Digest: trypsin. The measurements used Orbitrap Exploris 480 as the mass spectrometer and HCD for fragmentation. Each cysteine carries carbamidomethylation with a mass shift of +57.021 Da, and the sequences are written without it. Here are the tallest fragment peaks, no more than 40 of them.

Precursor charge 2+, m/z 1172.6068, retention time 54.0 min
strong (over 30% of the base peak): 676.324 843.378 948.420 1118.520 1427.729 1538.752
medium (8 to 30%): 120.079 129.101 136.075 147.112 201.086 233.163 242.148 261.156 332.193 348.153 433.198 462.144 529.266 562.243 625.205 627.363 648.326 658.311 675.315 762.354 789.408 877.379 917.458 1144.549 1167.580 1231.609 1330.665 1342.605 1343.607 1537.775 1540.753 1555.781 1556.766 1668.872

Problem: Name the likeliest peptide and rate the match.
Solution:
1) LFAESGAIQPVLGIADSLEGDNK (almost certain)

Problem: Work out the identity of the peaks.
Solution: 147.11 is y1 | 433.20 is y4 | 562.24 is y5 | 675.32 is y6 | 762.35 is y7 | 877.38 is y8 | 948.42 is y9 | 1118.52 is y11 | 1231.61 is y12 | 1330.67 is y13 | 1427.73 is y14 | 1555.78 is y15 | 1668.87 is y16 | 261.16 is b2 | 332.19 is b3 | 676.32 is b7 | 789.41 is b8 | 917.46 is b9 | 129.10 is y1-18 | 1537.78 is y15-18 | 1538.75 is y15-17 | 658.31 is b7-18 | 233.16 is a2 | 648.33 is a7 | 201.09 is internal AE | 242.15 is internal IQ | 348.15 is internal FAE | 120.08 is Imm-F